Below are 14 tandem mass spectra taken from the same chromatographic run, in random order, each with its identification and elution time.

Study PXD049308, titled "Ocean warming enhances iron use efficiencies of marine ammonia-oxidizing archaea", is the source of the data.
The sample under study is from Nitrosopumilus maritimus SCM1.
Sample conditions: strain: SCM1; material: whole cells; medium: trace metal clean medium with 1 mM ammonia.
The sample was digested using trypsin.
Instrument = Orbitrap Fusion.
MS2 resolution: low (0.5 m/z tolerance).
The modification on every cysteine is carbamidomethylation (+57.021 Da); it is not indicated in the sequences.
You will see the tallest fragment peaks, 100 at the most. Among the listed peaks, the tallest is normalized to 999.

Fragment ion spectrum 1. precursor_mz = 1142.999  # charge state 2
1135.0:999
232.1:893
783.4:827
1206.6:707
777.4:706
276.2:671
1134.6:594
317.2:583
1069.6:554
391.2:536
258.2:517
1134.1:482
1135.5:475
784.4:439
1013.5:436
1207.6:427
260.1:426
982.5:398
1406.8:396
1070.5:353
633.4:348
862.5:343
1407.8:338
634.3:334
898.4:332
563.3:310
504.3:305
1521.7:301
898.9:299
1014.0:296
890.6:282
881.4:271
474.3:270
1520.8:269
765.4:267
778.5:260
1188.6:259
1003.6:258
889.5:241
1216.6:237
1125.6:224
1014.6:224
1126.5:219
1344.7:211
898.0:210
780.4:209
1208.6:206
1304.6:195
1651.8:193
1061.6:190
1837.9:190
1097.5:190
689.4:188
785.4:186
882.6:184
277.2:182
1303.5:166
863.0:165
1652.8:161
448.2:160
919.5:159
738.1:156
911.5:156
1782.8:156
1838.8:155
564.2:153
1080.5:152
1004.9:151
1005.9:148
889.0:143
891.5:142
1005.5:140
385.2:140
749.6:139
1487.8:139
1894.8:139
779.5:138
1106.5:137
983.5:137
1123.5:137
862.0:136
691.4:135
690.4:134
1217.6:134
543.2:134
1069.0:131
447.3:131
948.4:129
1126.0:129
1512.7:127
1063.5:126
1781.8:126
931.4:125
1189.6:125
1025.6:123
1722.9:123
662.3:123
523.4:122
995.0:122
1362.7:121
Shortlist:
1. CVGMDAMNSLHSTTFEIDEK | 99%
Fragment assignments: a2 (232.1), y10 (1206.6), y2 (276.2), b3 (317.2), y9 (1069.6), y3 (391.2), y2-H2O (258.2), precursor-H2O++ (1134.1), y18++ (1013.5), y10 13C (1207.6), b2 (260.1), y8 (982.5), y12 (1406.8), y9 13C (1070.5), y5 (633.4), y12 13C (1407.8), b5 (563.3), y4 (504.3), y13 13C (1521.7), y7 (881.4), y13 (1520.8), b7 (765.4), y10-H2O (1188.6), b11 (1216.6), y6 (780.4), y14 (1651.8), y16 (1837.9), y7 13C (882.6), b12 (1303.5), b4 (448.2), y16++ (919.5), b16 13C (1782.8), y16 13C (1838.8), b5 13C (564.2), b17 (1894.8), y8 13C (983.5), y15++ (862.0), b11 13C (1217.6), b9-H2O (948.4), b16 (1781.8), y15 (1722.9)
RT (min): 31.9

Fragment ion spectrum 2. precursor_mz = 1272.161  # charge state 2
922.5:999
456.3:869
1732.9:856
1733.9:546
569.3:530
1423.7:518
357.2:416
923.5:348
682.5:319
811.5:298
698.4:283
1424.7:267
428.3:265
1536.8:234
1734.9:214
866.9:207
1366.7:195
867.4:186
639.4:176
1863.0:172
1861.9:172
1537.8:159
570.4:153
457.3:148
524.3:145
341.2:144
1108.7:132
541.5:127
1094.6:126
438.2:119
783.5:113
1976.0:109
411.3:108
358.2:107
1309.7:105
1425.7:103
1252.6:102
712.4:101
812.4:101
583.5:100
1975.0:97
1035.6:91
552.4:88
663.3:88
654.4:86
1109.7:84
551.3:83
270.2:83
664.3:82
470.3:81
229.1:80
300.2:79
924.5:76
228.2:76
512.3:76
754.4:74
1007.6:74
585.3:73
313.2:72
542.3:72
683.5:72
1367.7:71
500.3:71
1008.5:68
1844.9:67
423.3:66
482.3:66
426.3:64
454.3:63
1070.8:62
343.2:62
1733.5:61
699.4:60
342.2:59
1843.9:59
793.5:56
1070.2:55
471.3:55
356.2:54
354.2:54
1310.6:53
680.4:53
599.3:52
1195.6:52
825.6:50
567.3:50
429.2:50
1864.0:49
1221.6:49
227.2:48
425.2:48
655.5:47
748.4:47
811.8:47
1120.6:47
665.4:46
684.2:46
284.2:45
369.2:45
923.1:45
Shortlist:
1. DLAGVIIEPVLGGGGCIPADSEYLK | 99%
Fragment assignments: y8 (922.5), b5 (456.3), y17 (1732.9), b6 (569.3), y14 (1423.7), b4 (357.2), b7 (682.5), b8 (811.5), y14 13C (1424.7), a5 (428.3), y15 (1536.8), y17++ (866.9), y13 (1366.7), y5 (639.4), y18 13C (1863.0), y18 (1861.9), y15 13C (1537.8), b6 13C (570.4), b5 13C (457.3), a6 (541.5), b5-H2O (438.2), a8 (783.5), y19 13C (1976.0), b4 13C (358.2), y12 (1309.7), y11 (1252.6), y14++ (712.4), y19 (1975.0), y9 (1035.6), y4 (552.4), a7 (654.4), b6-H2O (551.3), b2 (229.1), b3 (300.2), y6 (754.4), b10 (1007.6), b7 13C (683.5), y13 13C (1367.7), y3 (423.3), y18-H2O (1843.9), b8-H2O (793.5), y12 13C (1310.6), y10 (1195.6), y7 (825.6), b11 (1120.6)
RT (min): 48.4

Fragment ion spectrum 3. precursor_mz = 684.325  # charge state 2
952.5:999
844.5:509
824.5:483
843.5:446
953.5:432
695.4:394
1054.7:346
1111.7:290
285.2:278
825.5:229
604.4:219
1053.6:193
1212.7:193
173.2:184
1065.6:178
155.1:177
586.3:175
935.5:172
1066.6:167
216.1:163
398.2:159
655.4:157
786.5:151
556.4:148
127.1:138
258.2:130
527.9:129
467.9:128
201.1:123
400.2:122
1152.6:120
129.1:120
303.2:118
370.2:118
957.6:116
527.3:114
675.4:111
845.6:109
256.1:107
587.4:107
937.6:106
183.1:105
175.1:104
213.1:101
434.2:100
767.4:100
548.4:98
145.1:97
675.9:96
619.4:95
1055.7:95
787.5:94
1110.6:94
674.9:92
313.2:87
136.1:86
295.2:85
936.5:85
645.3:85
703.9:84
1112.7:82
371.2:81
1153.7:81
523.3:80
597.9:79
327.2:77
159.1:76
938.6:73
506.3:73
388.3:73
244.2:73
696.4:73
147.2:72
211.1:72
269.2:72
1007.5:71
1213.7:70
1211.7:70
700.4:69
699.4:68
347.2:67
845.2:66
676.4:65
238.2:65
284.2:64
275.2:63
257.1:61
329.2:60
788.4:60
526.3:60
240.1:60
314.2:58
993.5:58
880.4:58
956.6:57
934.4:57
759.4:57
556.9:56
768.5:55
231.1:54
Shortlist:
1. SGASIQEFNCVR | 99%
Fragment assignments: y7 (952.5), y6 (824.5), y7 13C (953.5), y5 (695.4), b4-H2O (285.2), y6 13C (825.5), y8 (1065.6), y7-NH3 (935.5), b3 (216.1), b5-H2O (398.2), b7-H2O (655.4), b2-H2O (127.1), y9 (1152.6), b4 (303.2), b6-NH3 (527.3), precursor-H2O++ (675.4), y1 (175.1), y3 (434.2), y4 (548.4), b2 (145.1), y7-NH3 13C (936.5), y9 13C (1153.7), a5 (388.3), y5 13C (696.4), a4 (275.2), b6-H2O (526.3)
RT (min): 18.2

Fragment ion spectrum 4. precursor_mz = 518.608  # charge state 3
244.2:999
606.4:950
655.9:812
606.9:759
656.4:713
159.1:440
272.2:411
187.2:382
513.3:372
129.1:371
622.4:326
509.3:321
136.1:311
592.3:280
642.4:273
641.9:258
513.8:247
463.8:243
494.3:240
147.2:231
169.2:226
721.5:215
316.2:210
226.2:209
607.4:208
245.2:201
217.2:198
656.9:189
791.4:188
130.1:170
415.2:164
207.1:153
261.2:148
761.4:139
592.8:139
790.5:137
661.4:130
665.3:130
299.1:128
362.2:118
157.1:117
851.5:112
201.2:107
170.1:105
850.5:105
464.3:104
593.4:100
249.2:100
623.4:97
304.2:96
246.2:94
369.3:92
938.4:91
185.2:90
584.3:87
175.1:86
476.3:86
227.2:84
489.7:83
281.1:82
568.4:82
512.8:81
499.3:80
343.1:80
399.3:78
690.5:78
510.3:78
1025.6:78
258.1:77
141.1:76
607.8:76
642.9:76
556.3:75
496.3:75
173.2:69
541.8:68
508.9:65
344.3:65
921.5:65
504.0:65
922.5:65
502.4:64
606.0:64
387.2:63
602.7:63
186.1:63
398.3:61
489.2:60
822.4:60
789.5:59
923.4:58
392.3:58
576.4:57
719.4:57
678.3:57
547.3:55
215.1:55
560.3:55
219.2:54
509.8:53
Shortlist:
1. RREPEEEVWVPK | 99%
Fragment assignments: y2 (244.2), b9++ (606.4), b10++ (655.9), immonium W (159.1), b8++ (513.3), a1 or y1-H2O (129.1), b7++ (463.8), y1 (147.2), y2-H2O (226.2), b2++ (157.1), precursor-H2O+++ (512.8), y3 (343.1), b6++ (399.3), b8 (1025.6)
RT (min): 17.6

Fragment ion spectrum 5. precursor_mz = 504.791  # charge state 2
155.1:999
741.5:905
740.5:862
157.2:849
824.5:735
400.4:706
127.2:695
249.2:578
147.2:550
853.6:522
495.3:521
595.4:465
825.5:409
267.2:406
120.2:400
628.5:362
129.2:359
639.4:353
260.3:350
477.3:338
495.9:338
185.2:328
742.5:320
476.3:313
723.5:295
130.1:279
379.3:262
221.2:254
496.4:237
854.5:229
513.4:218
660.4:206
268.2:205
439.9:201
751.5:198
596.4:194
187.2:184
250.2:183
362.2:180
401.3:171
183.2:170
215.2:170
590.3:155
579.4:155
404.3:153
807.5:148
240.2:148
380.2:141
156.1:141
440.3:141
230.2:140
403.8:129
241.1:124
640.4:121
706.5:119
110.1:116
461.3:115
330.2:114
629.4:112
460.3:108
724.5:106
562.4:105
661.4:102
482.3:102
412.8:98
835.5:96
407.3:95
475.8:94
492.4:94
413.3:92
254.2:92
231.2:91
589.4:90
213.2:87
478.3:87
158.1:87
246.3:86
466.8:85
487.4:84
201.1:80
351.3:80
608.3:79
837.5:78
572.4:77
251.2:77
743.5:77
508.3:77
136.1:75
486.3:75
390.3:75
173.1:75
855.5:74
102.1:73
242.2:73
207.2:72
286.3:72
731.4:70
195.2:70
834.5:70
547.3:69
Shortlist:
1. ALTQSTFIK | 99%
Fragment assignments: a2 (157.2), y7 (824.5), y1 (147.2), y5 (595.4), y7 13C (825.5), immonium F (120.2), y1-H2O (129.2), y2 (260.3), precursor-H2O++ (495.9), b2 (185.2), y6 (723.5), y5 13C (596.4), y7-NH3 (807.5), y6-NH3 (706.5), y6 13C (724.5), y7++ (412.8), y3 (407.3), y4 (508.3), y3-NH3 (390.3), b3 (286.3), b7-H2O (731.4), a8 (834.5)
RT (min): 17.5

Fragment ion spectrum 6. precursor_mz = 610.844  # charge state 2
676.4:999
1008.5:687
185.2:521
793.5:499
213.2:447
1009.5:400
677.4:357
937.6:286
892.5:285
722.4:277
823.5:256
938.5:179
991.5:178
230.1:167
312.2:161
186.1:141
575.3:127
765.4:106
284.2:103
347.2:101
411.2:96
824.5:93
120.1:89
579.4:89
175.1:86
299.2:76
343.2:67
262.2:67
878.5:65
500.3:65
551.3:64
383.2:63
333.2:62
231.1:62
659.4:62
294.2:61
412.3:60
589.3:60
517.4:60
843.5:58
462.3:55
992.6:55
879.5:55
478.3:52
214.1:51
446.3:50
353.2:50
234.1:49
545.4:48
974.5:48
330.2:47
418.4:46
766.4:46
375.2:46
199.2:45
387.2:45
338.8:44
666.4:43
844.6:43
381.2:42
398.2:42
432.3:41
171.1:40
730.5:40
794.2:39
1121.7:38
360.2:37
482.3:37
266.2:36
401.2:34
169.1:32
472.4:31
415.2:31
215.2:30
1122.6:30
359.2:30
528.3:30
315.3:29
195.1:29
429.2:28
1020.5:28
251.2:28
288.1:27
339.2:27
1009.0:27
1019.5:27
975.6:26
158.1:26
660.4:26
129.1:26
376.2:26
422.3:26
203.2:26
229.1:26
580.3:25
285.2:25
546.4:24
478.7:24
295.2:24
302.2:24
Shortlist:
1. VLANFPGFISR | 98%
Fragment assignments: y6 (676.4), y9 (1008.5), a2 (185.2), b2 (213.2), y6 13C (677.4), y8 (937.6), y7 (823.5), y8 13C (938.5), y9-NH3 (991.5), b3 (284.2), y7 13C (824.5), immonium F (120.1), y5 (579.4), y1 (175.1), y2 (262.2), y6-NH3 (659.4), y9-NH3 13C (992.6), b5 (545.4), y3 (375.2), b4-NH3 (381.2), b4 (398.2), y10 (1121.7), b3-H2O (266.2), y10 13C (1122.6), b5-NH3 (528.3), b2-H2O (195.1), y1-NH3 (158.1), y6-NH3 13C (660.4), y5 13C (580.3)
RT (min): 35.7

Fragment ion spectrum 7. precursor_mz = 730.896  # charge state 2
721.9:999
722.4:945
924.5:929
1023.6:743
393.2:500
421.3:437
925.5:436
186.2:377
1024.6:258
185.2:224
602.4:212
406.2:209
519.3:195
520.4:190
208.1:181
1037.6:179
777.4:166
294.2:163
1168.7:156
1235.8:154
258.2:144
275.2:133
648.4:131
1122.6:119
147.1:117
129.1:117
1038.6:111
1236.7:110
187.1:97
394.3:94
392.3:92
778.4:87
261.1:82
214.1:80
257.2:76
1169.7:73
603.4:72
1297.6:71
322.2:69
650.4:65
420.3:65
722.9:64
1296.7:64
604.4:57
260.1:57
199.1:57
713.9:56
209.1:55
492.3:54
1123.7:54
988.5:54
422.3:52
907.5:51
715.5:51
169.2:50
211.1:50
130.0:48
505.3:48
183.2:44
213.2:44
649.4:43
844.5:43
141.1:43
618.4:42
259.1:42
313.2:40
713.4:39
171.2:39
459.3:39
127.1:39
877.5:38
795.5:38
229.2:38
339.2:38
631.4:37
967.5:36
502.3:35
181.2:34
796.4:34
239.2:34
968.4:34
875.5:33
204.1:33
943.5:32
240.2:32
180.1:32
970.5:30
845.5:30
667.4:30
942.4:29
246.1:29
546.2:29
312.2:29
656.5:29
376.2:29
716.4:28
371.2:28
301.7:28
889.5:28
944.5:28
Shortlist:
1. QPLVVFEELMQK | 99%
Fragment assignments: precursor-H2O++ (721.9), y7 (924.5), y8 (1023.6), b4-NH3 (421.3), y7 13C (925.5), y8 13C (1024.6), y3 (406.2), y4 or b5-H2O (519.3), b2-H2O (208.1), b9-H2O (1037.6), y6 (777.4), b10-H2O (1168.7), y10 (1235.8), y2-NH3 (258.2), y2 (275.2), y5 (648.4), y9 (1122.6), y1 (147.1), y1-H2O (129.1), y10 13C (1236.7), y6 13C (778.4), y2-H2O (257.2), b11-NH3 (1297.6), b3-NH3 (322.2), b4-H2O (420.3), b11-H2O (1296.7), y9 13C (1123.7), b4-NH3 13C (422.3), y7-NH3 (907.5), y5 13C (649.4), y10++ (618.4), b7-H2O (795.5), b3 (339.2), y5-NH3 (631.4), y4-NH3 (502.3), b6-NH3 (667.4), a6 (656.5)
RT (min): 47.5

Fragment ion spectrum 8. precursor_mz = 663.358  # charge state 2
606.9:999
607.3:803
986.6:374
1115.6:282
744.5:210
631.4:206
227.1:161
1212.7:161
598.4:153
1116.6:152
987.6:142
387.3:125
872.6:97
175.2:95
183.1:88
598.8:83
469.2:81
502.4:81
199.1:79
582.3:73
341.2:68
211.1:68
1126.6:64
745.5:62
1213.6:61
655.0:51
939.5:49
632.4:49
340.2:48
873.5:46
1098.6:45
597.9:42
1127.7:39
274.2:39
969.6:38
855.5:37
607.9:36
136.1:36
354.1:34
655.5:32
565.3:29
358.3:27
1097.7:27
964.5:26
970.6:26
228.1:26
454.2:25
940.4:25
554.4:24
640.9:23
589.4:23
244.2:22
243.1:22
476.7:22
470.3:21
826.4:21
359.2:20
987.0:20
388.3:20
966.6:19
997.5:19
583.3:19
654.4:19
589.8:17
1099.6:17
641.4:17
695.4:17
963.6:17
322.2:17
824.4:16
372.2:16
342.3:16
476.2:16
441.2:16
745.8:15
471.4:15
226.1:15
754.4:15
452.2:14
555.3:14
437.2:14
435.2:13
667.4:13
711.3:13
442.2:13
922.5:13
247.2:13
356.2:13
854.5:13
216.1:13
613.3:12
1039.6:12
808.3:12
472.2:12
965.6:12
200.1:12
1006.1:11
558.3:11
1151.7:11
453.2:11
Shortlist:
1. IPENQIEDLVR | 99%
Fragment assignments: y10++ (606.9), y8 (986.6), y9 (1115.6), y6 (744.5), y5 (631.4), y10 (1212.7), y9 13C (1116.6), y3 (387.3), y7 (872.6), y1 (175.2), a2 (183.1), y4 (502.4), b5 (582.3), b2 (211.1), y6 13C (745.5), y10 13C (1213.6), b8 (939.5), y5 13C (632.4), b3 (340.2), y7 13C (873.5), y9-NH3 (1098.6), y2 (274.2), y8-NH3 (969.6), y7-NH3 (855.5), b5-NH3 (565.3), y9-H2O (1097.7), y8-NH3 13C (970.6), b4 (454.2), b8 13C (940.4), a5 (554.4), y3 13C (388.3), b5 13C (583.3), y9-NH3 13C (1099.6)
RT (min): 28.3

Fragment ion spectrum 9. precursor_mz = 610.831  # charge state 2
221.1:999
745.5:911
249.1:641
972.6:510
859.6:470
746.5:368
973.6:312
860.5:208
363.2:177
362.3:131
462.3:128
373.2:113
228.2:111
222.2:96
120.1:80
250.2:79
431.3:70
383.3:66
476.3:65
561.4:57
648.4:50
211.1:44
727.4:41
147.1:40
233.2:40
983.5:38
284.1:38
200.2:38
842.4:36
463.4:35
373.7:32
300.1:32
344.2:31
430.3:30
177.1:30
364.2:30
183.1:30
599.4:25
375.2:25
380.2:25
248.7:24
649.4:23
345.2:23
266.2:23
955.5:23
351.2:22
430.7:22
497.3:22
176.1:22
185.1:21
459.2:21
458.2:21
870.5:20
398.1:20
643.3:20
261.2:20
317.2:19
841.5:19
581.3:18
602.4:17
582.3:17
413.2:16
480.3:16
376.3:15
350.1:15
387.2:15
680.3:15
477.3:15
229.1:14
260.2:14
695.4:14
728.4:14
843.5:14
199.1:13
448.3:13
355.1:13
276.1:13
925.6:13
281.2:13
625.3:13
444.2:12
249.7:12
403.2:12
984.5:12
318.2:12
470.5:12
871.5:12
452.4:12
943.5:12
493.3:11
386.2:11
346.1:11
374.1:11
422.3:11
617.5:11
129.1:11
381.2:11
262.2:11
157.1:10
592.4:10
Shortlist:
1. TFLNPSVVSEK | 99%
Fragment assignments: a2 (221.1), y7 (745.5), b2 (249.1), y9 (972.6), y8 (859.6), y7 13C (746.5), y9 13C (973.6), y8 13C (860.5), y3 (363.2), b3 (362.3), y4 (462.3), y7++ (373.2), immonium F (120.1), b4 (476.3), y5 (561.4), y6 (648.4), y7-H2O (727.4), y1 (147.1), y8-NH3 (842.4), y4 13C (463.4), b3-H2O (344.2), y8++ (430.3), y3 13C (364.2), y6 13C (649.4), y9-NH3 (955.5), b4-NH3 (459.2), b4-H2O (458.2), b6-NH3 (643.3), b4 13C (477.3), y7-H2O 13C (728.4), y8-NH3 13C (843.5)
RT (min): 23.1

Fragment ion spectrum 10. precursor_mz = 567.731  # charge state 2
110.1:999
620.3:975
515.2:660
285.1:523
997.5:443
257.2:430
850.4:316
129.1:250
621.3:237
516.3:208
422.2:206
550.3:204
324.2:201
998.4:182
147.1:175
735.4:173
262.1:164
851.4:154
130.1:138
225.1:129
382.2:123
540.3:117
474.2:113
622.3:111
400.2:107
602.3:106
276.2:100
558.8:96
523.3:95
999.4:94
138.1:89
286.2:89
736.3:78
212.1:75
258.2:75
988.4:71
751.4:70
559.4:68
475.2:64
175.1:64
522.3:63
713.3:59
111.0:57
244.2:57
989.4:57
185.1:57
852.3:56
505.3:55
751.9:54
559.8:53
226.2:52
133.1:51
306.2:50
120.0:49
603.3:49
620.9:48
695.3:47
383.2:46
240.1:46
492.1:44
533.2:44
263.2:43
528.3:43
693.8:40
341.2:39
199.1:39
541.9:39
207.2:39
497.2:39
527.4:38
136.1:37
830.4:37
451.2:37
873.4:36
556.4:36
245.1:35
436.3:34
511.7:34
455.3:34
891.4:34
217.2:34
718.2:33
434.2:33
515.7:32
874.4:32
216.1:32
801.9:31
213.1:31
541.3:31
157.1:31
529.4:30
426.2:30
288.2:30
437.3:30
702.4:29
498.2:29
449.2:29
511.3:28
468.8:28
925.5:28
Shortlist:
1. HFDDPTCDK | 99%
Fragment assignments: y5 (620.3), b4 (515.2), b2 (285.1), y8 (997.5), a2 (257.2), y7 (850.4), y1-H2O (129.1), y3 (422.2), y8 13C (998.4), y1 (147.1), y6 (735.4), y2 (262.1), y7 13C (851.4), b3-H2O (382.2), b3 (400.2), y5-H2O (602.3), precursor-H2O++ (558.8), y4 (523.3), y6 13C (736.3), b8 (988.4), b6 (713.3), y2-H2O (244.2), b8 13C (989.4), y4-H2O (505.3), b6-H2O (695.3), b4-H2O (497.2), b7 (873.4)
RT (min): 5.6

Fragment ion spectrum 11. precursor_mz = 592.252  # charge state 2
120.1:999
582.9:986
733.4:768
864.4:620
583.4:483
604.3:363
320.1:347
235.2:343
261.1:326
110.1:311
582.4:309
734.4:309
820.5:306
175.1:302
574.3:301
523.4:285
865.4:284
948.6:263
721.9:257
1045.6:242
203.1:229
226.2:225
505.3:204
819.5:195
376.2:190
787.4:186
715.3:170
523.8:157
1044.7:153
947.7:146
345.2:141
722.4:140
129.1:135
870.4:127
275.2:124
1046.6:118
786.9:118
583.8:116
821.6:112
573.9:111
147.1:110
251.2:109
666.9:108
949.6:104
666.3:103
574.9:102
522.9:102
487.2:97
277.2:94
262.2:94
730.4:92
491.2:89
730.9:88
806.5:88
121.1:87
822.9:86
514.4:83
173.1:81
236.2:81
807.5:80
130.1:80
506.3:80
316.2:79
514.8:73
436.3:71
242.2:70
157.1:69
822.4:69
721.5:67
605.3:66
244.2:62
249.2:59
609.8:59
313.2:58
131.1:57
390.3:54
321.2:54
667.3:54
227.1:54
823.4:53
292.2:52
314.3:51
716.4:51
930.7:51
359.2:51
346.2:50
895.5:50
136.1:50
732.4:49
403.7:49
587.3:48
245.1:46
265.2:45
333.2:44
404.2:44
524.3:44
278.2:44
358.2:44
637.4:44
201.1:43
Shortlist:
1. DGFMEVEDNK | 99%
Fragment assignments: immonium F (120.1), y6 (733.4), y7 (864.4), precursor-H2O++ (583.4), y5 (604.3), b3 (320.1), y2 (261.1), y6 13C (734.4), y7 13C (865.4), y4 (505.3), y3 (376.2), y6-H2O (715.3), y1-H2O (129.1), y1 (147.1), y4-H2O (487.2), b2 (173.1), y5 13C (605.3), y2-NH3 (244.2), a3 (292.2), y3-NH3 (359.2), y5-NH3 (587.3)
RT (min): 17.5

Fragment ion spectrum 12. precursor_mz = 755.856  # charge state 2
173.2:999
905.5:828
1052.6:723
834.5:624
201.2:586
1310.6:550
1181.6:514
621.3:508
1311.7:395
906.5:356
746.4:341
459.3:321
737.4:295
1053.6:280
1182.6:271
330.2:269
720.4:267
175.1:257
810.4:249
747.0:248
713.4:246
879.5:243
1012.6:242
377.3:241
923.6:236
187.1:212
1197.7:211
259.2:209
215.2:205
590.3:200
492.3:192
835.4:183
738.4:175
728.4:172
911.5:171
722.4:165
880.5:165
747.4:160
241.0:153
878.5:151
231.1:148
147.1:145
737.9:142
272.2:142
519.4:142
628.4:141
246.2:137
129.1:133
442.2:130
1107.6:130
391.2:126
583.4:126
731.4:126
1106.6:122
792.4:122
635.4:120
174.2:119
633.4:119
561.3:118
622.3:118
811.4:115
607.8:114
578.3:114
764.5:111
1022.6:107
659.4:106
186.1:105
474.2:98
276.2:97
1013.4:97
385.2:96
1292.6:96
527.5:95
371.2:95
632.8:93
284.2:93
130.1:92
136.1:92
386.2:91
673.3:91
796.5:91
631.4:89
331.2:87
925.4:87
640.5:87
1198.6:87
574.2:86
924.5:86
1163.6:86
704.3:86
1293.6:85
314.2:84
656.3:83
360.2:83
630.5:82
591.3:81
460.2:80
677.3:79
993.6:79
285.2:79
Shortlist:
1. TVEEFANVEDTTR | 99%
Fragment assignments: a2 (173.2), y8 (905.5), y9 (1052.6), y7 (834.5), b2 (201.2), y11 (1310.6), y10 (1181.6), y5 (621.3), y11 13C (1311.7), y8 13C (906.5), precursor-H2O++ (746.4), b4 (459.3), y9 13C (1053.6), y10 13C (1182.6), b3 (330.2), y6 (720.4), y1 (175.1), y3 (377.3), y2-NH3 (259.2), y4 (492.3), y7 13C (835.4), y5 13C (622.3), a5 (578.3), b6-H2O (659.4), y4-H2O (474.2), y2 (276.2), y11-H2O (1292.6), y10-H2O (1163.6), y3-NH3 (360.2), b4 13C (460.2), b6 (677.3)
RT (min): 19.1

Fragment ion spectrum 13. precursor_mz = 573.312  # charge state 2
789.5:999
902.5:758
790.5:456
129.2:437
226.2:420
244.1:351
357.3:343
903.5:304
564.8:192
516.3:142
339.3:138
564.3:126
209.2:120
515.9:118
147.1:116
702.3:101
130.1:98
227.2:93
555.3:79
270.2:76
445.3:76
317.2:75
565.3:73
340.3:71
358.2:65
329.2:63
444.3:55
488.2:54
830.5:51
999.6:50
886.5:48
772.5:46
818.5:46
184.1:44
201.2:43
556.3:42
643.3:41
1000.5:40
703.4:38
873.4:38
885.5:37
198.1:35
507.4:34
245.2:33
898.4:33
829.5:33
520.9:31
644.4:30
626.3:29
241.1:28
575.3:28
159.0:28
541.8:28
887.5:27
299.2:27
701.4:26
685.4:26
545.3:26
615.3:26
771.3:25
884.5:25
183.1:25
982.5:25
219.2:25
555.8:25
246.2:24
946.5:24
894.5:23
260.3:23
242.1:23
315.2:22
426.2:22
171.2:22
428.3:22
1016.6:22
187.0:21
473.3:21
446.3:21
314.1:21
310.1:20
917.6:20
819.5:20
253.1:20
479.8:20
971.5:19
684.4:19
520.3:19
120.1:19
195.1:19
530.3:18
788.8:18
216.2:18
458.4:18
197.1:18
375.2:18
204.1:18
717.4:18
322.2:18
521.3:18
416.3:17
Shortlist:
1. DKISQEQGIK | 99%
Fragment assignments: y7 (789.5), y8 (902.5), y7 13C (790.5), y1-H2O (129.2), b2-H2O (226.2), b2 (244.1), b3 (357.3), y8 13C (903.5), b3-H2O (339.3), precursor-H2O++ (564.3), y9++ (515.9), y1 (147.1), y6 (702.3), b5-NH3 (555.3), y4 (445.3), y3 (317.2), b3 13C (358.2), a3 (329.2), b4 (444.3), b9 (999.6), b8 (886.5), y7-NH3 (772.5), b9 13C (1000.5), y6 13C (703.4), y8-NH3 (885.5), b7 (829.5), b8 13C (887.5), y3-H2O (299.2), b6 (701.4), y6-NH3 (685.4), y7-H2O (771.3), y8-H2O (884.5), b9-NH3 (982.5), y2 (260.3), b4-H2O (426.2), y4-NH3 (428.3), y4 13C (446.3)
RT (min): 5.3

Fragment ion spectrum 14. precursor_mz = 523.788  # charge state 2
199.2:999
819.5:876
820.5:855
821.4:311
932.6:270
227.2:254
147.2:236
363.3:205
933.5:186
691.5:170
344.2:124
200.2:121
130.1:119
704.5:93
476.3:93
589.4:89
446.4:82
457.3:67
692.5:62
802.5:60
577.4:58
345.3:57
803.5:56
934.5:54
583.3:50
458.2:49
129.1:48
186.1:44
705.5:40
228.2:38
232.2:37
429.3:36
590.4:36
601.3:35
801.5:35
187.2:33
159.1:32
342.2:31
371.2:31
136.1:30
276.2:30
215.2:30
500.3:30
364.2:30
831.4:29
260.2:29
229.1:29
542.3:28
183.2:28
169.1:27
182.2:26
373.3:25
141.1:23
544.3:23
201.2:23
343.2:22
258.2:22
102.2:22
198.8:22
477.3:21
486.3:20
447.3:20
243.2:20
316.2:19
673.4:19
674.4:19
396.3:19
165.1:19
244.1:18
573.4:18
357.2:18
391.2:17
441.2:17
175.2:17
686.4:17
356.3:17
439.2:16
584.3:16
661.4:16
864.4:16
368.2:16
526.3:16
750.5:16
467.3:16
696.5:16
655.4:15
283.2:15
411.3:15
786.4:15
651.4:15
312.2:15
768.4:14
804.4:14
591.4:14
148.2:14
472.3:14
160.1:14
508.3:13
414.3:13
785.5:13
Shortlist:
1. LIENMTLGR | 99%
Fragment assignments: a2 (199.2), y7 (820.5), y7 13C (821.4), b2 (227.2), y8 (933.5), y6 (691.5), y4 (446.4), y6 13C (692.5), y7-H2O (802.5), y5 (577.4), y3 (345.3), y8 13C (934.5), b5-H2O (583.3), y2 (232.2), y4-NH3 (429.3), b5 (601.3), y4 13C (447.3)
RT (min): 20.8